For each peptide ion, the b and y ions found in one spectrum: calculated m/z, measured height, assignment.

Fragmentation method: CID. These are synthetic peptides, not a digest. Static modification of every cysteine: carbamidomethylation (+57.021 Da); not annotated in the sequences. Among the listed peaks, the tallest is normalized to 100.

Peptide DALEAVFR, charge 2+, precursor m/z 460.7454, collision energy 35
mz:175.119 | i:4 | label:y1
mz:187.071 | i:23 | label:b2
mz:246.650 | i:1 | label:y4^2
mz:300.155 | i:34 | label:b3
mz:311.171 | i:1 | label:y5^2
mz:322.187 | i:33 | label:y2
mz:367.713 | i:59 | label:y6^2
mz:403.232 | i:2 | label:y7^2
mz:421.256 | i:32 | label:y3
mz:429.198 | i:36 | label:b4
mz:492.293 | i:73 | label:y4
mz:500.235 | i:20 | label:b5
mz:599.304 | i:23 | label:b6
mz:621.336 | i:100 | label:y5
mz:734.420 | i:41 | label:y6
mz:746.372 | i:6 | label:b7
mz:805.457 | i:1 | label:y7

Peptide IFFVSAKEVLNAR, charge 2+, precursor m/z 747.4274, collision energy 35
mz:246.156 | i:3 | label:y2
mz:261.160 | i:21 | label:b2
mz:360.199 | i:12 | label:y3
mz:397.234 | i:1 | label:b7^2
mz:408.228 | i:29 | label:b3
mz:415.248 | i:2 | label:y7^2
mz:450.767 | i:3 | label:y8^2
mz:473.283 | i:21 | label:y4
mz:494.283 | i:17 | label:y9^2
mz:507.297 | i:5 | label:b4
mz:511.289 | i:1 | label:b9^2
mz:543.817 | i:17 | label:y10^2
mz:572.352 | i:31 | label:y5
mz:594.329 | i:3 | label:b5
mz:617.351 | i:54 | label:y11^2
mz:624.853 | i:1 | label:b11^2
mz:660.372 | i:1 | label:b12^2
mz:665.366 | i:10 | label:b6
mz:690.885 | i:42 | label:y12^2
mz:701.394 | i:66 | label:y6
mz:793.461 | i:3 | label:b7
mz:829.489 | i:52 | label:y7
mz:900.526 | i:38 | label:y8
mz:922.503 | i:13 | label:b8
mz:987.558 | i:100 | label:y9
mz:1021.572 | i:10 | label:b9
mz:1086.627 | i:25 | label:y10
mz:1134.656 | i:7 | label:b10
mz:1233.695 | i:17 | label:y11
mz:1248.699 | i:2 | label:b11
mz:1319.736 | i:2 | label:b12
mz:1380.763 | i:1 | label:y12

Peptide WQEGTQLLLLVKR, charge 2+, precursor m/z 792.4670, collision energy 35
mz:303.214 | i:12 | label:y2
mz:315.145 | i:20 | label:b2
mz:371.271 | i:2 | label:y6^2
mz:402.282 | i:30 | label:y3
mz:444.188 | i:15 | label:b3
mz:501.209 | i:3 | label:b4
mz:515.366 | i:38 | label:y4
mz:542.366 | i:4 | label:y9^2
mz:570.877 | i:9 | label:y10^2
mz:602.257 | i:5 | label:b5
mz:628.450 | i:47 | label:y5
mz:635.398 | i:52 | label:y11^2
mz:699.427 | i:25 | label:y12^2
mz:705.411 | i:7 | label:b12^2
mz:730.315 | i:13 | label:b6
mz:741.535 | i:37 | label:y6
mz:843.400 | i:8 | label:b7
mz:854.619 | i:28 | label:y7
mz:956.484 | i:6 | label:b8
mz:982.677 | i:28 | label:y8
mz:1069.568 | i:15 | label:b9
mz:1083.725 | i:15 | label:y9
mz:1140.746 | i:55 | label:y10
mz:1182.652 | i:11 | label:b10
mz:1269.789 | i:100 | label:y11
mz:1281.720 | i:12 | label:b11
mz:1397.848 | i:2 | label:y12
mz:1409.815 | i:4 | label:b12

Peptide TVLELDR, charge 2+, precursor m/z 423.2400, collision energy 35
mz:175.119 | i:1 | label:y1
mz:201.123 | i:32 | label:b2
mz:290.146 | i:2 | label:y2
mz:314.207 | i:5 | label:b3
mz:323.182 | i:10 | label:y5^2
mz:372.716 | i:1 | label:y6^2
mz:403.230 | i:6 | label:y3
mz:443.250 | i:3 | label:b4
mz:532.273 | i:14 | label:y4
mz:556.334 | i:1 | label:b5
mz:645.357 | i:100 | label:y5
mz:671.361 | i:1 | label:b6
mz:744.425 | i:1 | label:y6

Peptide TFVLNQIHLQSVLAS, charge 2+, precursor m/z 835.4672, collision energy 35
mz:249.123 | i:1 | label:b2
mz:290.171 | i:7 | label:y3
mz:348.192 | i:3 | label:b3
mz:389.239 | i:1 | label:y4
mz:461.276 | i:2 | label:b4
mz:476.271 | i:4 | label:y5
mz:477.264 | i:1 | label:b8^2
mz:484.282 | i:1 | label:y9^2
mz:533.806 | i:1 | label:b9^2
mz:548.311 | i:1 | label:y10^2
mz:575.319 | i:2 | label:b5
mz:597.835 | i:6 | label:b10^2
mz:604.330 | i:2 | label:y6
mz:605.333 | i:1 | label:y11^2
mz:641.351 | i:12 | label:b11^2
mz:661.875 | i:1 | label:y12^2
mz:690.885 | i:29 | label:b12^2
mz:703.377 | i:4 | label:b6
mz:711.409 | i:3 | label:y13^2
mz:717.414 | i:10 | label:y7
mz:747.427 | i:88 | label:b13^2
mz:782.946 | i:100 | label:b14^2
mz:784.943 | i:1 | label:y14^2
mz:816.461 | i:4 | label:b7
mz:854.473 | i:8 | label:y8
mz:953.520 | i:3 | label:b8
mz:967.557 | i:5 | label:y9
mz:1066.604 | i:4 | label:b9
mz:1095.616 | i:2 | label:y10
mz:1194.663 | i:25 | label:b10
mz:1209.659 | i:5 | label:y11
mz:1281.695 | i:6 | label:b11
mz:1322.743 | i:3 | label:y12
mz:1380.763 | i:47 | label:b12
mz:1421.811 | i:1 | label:y13
mz:1493.848 | i:3 | label:b13
mz:1564.885 | i:1 | label:b14

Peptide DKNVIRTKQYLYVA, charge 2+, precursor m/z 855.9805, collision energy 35
mz:244.129 | i:1 | label:b2
mz:352.187 | i:1 | label:y3
mz:358.172 | i:1 | label:b3
mz:414.240 | i:1 | label:b7^2
mz:457.241 | i:1 | label:b4
mz:465.271 | i:1 | label:y4
mz:478.288 | i:1 | label:b8^2
mz:493.271 | i:1 | label:y8^2
mz:542.317 | i:1 | label:b9^2
mz:570.325 | i:1 | label:b5
mz:571.322 | i:1 | label:y9^2
mz:623.849 | i:4 | label:b10^2
mz:628.334 | i:1 | label:y5
mz:677.398 | i:1 | label:y11^2
mz:680.391 | i:20 | label:b11^2
mz:726.426 | i:4 | label:b6
mz:734.420 | i:1 | label:y12^2
mz:756.393 | i:2 | label:y6
mz:761.922 | i:54 | label:b12^2
mz:798.467 | i:18 | label:y13^2
mz:811.457 | i:100 | label:b13^2
mz:827.473 | i:3 | label:b7
mz:884.488 | i:1 | label:y7
mz:955.568 | i:6 | label:b8
mz:985.535 | i:1 | label:y8
mz:1083.627 | i:5 | label:b9
mz:1141.636 | i:2 | label:y9
mz:1246.690 | i:4 | label:b10
mz:1254.720 | i:1 | label:y10
mz:1353.789 | i:1 | label:y11
mz:1359.774 | i:4 | label:b11
mz:1467.832 | i:1 | label:y12
mz:1522.838 | i:1 | label:b12

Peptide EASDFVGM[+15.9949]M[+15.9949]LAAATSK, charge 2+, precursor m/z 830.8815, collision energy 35
mz:234.145 | i:1 | label:y2
mz:288.119 | i:1 | label:b3
mz:335.193 | i:14 | label:y3
mz:403.146 | i:3 | label:b4
mz:406.230 | i:14 | label:y4
mz:477.267 | i:17 | label:y5
mz:478.233 | i:4 | label:y9^2
mz:506.744 | i:1 | label:y10^2
mz:548.304 | i:14 | label:y6
mz:550.214 | i:6 | label:b5
mz:556.278 | i:3 | label:y11^2
mz:629.812 | i:7 | label:y12^2
mz:649.283 | i:16 | label:b6
mz:661.388 | i:7 | label:y7
mz:687.326 | i:3 | label:y13^2
mz:706.304 | i:3 | label:b7
mz:730.842 | i:14 | label:y14^2
mz:766.360 | i:6 | label:y15^2
mz:808.423 | i:14 | label:y8
mz:853.340 | i:2 | label:b8
mz:955.459 | i:10 | label:y9
mz:1000.375 | i:3 | label:b9
mz:1012.480 | i:100 | label:y10
mz:1111.549 | i:30 | label:y11
mz:1113.459 | i:8 | label:b10
mz:1184.496 | i:11 | label:b11
mz:1255.533 | i:13 | label:b12
mz:1258.617 | i:7 | label:y12
mz:1326.570 | i:15 | label:b13
mz:1373.644 | i:2 | label:y13
mz:1427.618 | i:7 | label:b14
mz:1460.676 | i:1 | label:y14
mz:1514.650 | i:3 | label:b15
mz:1531.713 | i:1 | label:y15

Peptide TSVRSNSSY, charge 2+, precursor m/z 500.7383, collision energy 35
mz:182.081 | i:87 | label:y1
mz:189.087 | i:17 | label:b2
mz:269.113 | i:47 | label:y2
mz:288.155 | i:1 | label:b3
mz:323.169 | i:3 | label:b6^2
mz:356.145 | i:10 | label:y3
mz:357.164 | i:4 | label:y6^2
mz:366.685 | i:6 | label:b7^2
mz:406.698 | i:15 | label:y7^2
mz:410.201 | i:100 | label:b8^2
mz:444.257 | i:23 | label:b4
mz:450.215 | i:16 | label:y8^2
mz:470.188 | i:18 | label:y4
mz:531.289 | i:13 | label:b5
mz:557.220 | i:6 | label:y5
mz:645.331 | i:23 | label:b6
mz:713.321 | i:7 | label:y6
mz:732.363 | i:44 | label:b7
mz:812.390 | i:29 | label:y7
mz:819.396 | i:93 | label:b8
mz:899.422 | i:2 | label:y8

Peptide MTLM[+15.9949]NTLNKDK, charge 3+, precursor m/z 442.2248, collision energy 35
mz:147.113 | i:2 | label:y1
mz:233.095 | i:7 | label:b2
mz:262.140 | i:1 | label:y2
mz:309.184 | i:1 | label:y5^2
mz:359.708 | i:3 | label:y6^2
mz:416.730 | i:3 | label:y7^2
mz:490.247 | i:6 | label:y8^2
mz:493.215 | i:1 | label:b4
mz:504.278 | i:6 | label:y4
mz:532.267 | i:2 | label:b9^2
mz:546.790 | i:69 | label:y9^2
mz:589.781 | i:7 | label:b10^2
mz:597.313 | i:100 | label:y10^2
mz:607.258 | i:11 | label:b5
mz:617.362 | i:1 | label:y5
mz:708.305 | i:1 | label:b6
mz:718.409 | i:1 | label:y6
mz:821.390 | i:1 | label:b7
mz:832.452 | i:1 | label:y7
mz:935.432 | i:1 | label:b8
mz:979.488 | i:1 | label:y8

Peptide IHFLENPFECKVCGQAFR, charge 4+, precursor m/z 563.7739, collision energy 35
mz:175.119 | i:1 | label:y1
mz:197.116 | i:1 | label:y3^2
mz:251.150 | i:1 | label:b2
mz:256.155 | i:1 | label:b4^2
mz:261.145 | i:1 | label:y4^2
mz:320.676 | i:1 | label:b5^2
mz:322.187 | i:2 | label:y2
mz:322.504 | i:2 | label:y8^3
mz:369.671 | i:6 | label:y6^2
mz:375.848 | i:2 | label:y9^3
mz:377.698 | i:5 | label:b6^2
mz:393.224 | i:4 | label:y3
mz:398.219 | i:4 | label:b3
mz:418.862 | i:3 | label:y10^3
mz:419.205 | i:3 | label:y7^2
mz:426.224 | i:18 | label:b7^2
mz:472.564 | i:3 | label:b11^3
mz:483.253 | i:5 | label:y8^2
mz:499.758 | i:21 | label:b8^2
mz:500.236 | i:100 | label:y12^3
mz:511.303 | i:3 | label:b4
mz:521.283 | i:5 | label:y4
mz:538.250 | i:13 | label:y13^3
mz:558.930 | i:2 | label:b13^3
mz:577.938 | i:7 | label:b14^3
mz:578.305 | i:7 | label:y5
mz:581.264 | i:1 | label:y14^3
mz:618.959 | i:25 | label:y15^3
mz:620.624 | i:6 | label:b15^3
mz:627.790 | i:97 | label:y10^2
mz:640.345 | i:4 | label:b5
mz:644.295 | i:5 | label:b10^2
mz:644.303 | i:5 | label:b16^3
mz:667.982 | i:4 | label:y16^3
mz:701.324 | i:21 | label:y11^2
mz:708.342 | i:5 | label:b11^2
mz:738.335 | i:54 | label:y6
mz:749.850 | i:18 | label:y12^2
mz:754.388 | i:29 | label:b6
mz:757.877 | i:5 | label:b12^2
mz:806.872 | i:3 | label:y13^2
mz:837.404 | i:4 | label:y7
mz:837.892 | i:4 | label:b13^2
mz:851.441 | i:1 | label:b7
mz:866.403 | i:2 | label:b14^2
mz:871.393 | i:1 | label:y14^2
mz:998.509 | i:1 | label:b8
mz:1001.469 | i:1 | label:y16^2
mz:1039.485 | i:1 | label:b17^2
mz:1127.552 | i:1 | label:b9
mz:1415.678 | i:1 | label:b11

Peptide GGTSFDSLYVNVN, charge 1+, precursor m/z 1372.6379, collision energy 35
mz:445.241 | i:1 | label:y4
mz:450.198 | i:1 | label:b5
mz:565.225 | i:2 | label:b6
mz:608.304 | i:5 | label:y5
mz:652.257 | i:1 | label:b7
mz:721.388 | i:2 | label:y6
mz:765.341 | i:6 | label:b8
mz:808.420 | i:2 | label:y7
mz:923.447 | i:1 | label:y8
mz:928.405 | i:14 | label:b9
mz:1027.473 | i:35 | label:b10
mz:1070.515 | i:2 | label:y9
mz:1141.516 | i:12 | label:b11
mz:1157.547 | i:1 | label:y10
mz:1240.584 | i:100 | label:b12
mz:1258.595 | i:1 | label:y11
mz:1315.616 | i:1 | label:y12

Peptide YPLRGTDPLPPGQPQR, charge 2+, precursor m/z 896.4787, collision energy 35
mz:303.178 | i:1 | label:y2
mz:374.207 | i:1 | label:b3
mz:400.230 | i:1 | label:y3
mz:446.754 | i:1 | label:y8^2
mz:450.732 | i:1 | label:b8^2
mz:495.280 | i:1 | label:y9^2
mz:507.274 | i:1 | label:b9^2
mz:528.289 | i:1 | label:y4
mz:530.309 | i:2 | label:b4
mz:585.310 | i:1 | label:y5
mz:587.330 | i:1 | label:b5
mz:603.317 | i:1 | label:y11^2
mz:604.327 | i:1 | label:b11^2
mz:631.828 | i:1 | label:y12^2
mz:682.363 | i:1 | label:y6
mz:688.378 | i:1 | label:b6
mz:709.879 | i:1 | label:y13^2
mz:745.394 | i:1 | label:b14^2
mz:766.421 | i:2 | label:y14^2
mz:779.416 | i:5 | label:y7
mz:803.405 | i:87 | label:b7
mz:809.423 | i:1 | label:b15^2
mz:814.947 | i:1 | label:y15^2
mz:989.553 | i:100 | label:y9
mz:1013.541 | i:4 | label:b9
mz:1104.580 | i:1 | label:y10
mz:1110.594 | i:1 | label:b10
mz:1205.627 | i:1 | label:y11
mz:1207.647 | i:1 | label:b11
mz:1262.649 | i:2 | label:y12
mz:1264.668 | i:1 | label:b12
mz:1392.727 | i:2 | label:b13
mz:1531.834 | i:1 | label:y14
mz:1617.838 | i:1 | label:b15
mz:1628.887 | i:1 | label:y15

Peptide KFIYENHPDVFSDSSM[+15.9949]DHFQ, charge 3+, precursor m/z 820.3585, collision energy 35
mz:276.171 | i:6 | label:b2
mz:294.145 | i:10 | label:y2
mz:341.184 | i:2 | label:b5^2
mz:347.137 | i:1 | label:y5^2
mz:389.255 | i:7 | label:b3
mz:398.205 | i:2 | label:b6^2
mz:431.204 | i:11 | label:y3
mz:434.169 | i:2 | label:y7^2
mz:466.735 | i:6 | label:b7^2
mz:515.261 | i:2 | label:b8^2
mz:535.198 | i:5 | label:y9^2
mz:546.231 | i:9 | label:y4
mz:552.318 | i:7 | label:b4
mz:572.775 | i:74 | label:b9^2
mz:608.732 | i:27 | label:y10^2
mz:622.309 | i:23 | label:b10^2
mz:658.267 | i:12 | label:y11^2
mz:681.361 | i:26 | label:b5
mz:693.266 | i:14 | label:y5
mz:695.843 | i:60 | label:b11^2
mz:715.780 | i:11 | label:y12^2
mz:739.359 | i:58 | label:b12^2
mz:764.306 | i:100 | label:y13^2
mz:780.298 | i:31 | label:y6
mz:796.873 | i:75 | label:b13^2
mz:832.836 | i:8 | label:y14^2
mz:840.389 | i:17 | label:b14^2
mz:867.330 | i:55 | label:y7
mz:883.905 | i:6 | label:b15^2
mz:889.857 | i:23 | label:y15^2
mz:932.462 | i:68 | label:b7
mz:954.379 | i:20 | label:y16^2
mz:957.422 | i:10 | label:b16^2
mz:982.357 | i:30 | label:y8
mz:1014.936 | i:26 | label:b17^2
mz:1029.515 | i:5 | label:b8
mz:1035.910 | i:78 | label:y17^2
mz:1069.389 | i:55 | label:y9
mz:1144.542 | i:4 | label:b9
mz:1157.000 | i:80 | label:b19^2
mz:1216.458 | i:35 | label:y10
mz:1243.611 | i:3 | label:b10
mz:1315.526 | i:18 | label:y11
mz:1390.679 | i:3 | label:b11
mz:1430.553 | i:4 | label:y12
mz:1477.711 | i:4 | label:b12
mz:1527.606 | i:12 | label:y13
mz:1664.665 | i:1 | label:y14
mz:1778.708 | i:1 | label:y15

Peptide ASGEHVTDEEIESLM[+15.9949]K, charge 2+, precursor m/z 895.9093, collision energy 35
mz:294.148 | i:6 | label:y2
mz:345.140 | i:1 | label:b4
mz:399.175 | i:1 | label:b8^2
mz:407.232 | i:3 | label:y3
mz:482.199 | i:20 | label:b5
mz:494.264 | i:23 | label:y4
mz:497.742 | i:1 | label:y8^2
mz:528.217 | i:2 | label:b10^2
mz:555.255 | i:1 | label:y9^2
mz:581.268 | i:52 | label:b6
mz:584.759 | i:2 | label:b11^2
mz:623.307 | i:13 | label:y5
mz:649.281 | i:3 | label:b12^2
mz:655.313 | i:2 | label:y11^2
mz:682.315 | i:14 | label:b7
mz:692.797 | i:6 | label:b13^2
mz:723.843 | i:43 | label:y12^2
mz:736.391 | i:14 | label:y6
mz:749.339 | i:4 | label:b14^2
mz:788.364 | i:6 | label:y13^2
mz:797.342 | i:32 | label:b8
mz:816.875 | i:20 | label:y14^2
mz:822.857 | i:5 | label:b15^2
mz:860.391 | i:14 | label:y15^2
mz:865.434 | i:18 | label:y7
mz:926.385 | i:9 | label:b9
mz:994.476 | i:32 | label:y8
mz:1055.428 | i:18 | label:b10
mz:1109.503 | i:19 | label:y9
mz:1168.512 | i:22 | label:b11
mz:1210.551 | i:100 | label:y10
mz:1297.554 | i:34 | label:b12
mz:1309.619 | i:31 | label:y11
mz:1384.586 | i:8 | label:b13
mz:1446.678 | i:6 | label:y12
mz:1497.670 | i:11 | label:b14
mz:1575.721 | i:1 | label:y13
mz:1632.742 | i:1 | label:y14
mz:1644.706 | i:4 | label:b15
mz:1719.774 | i:1 | label:y15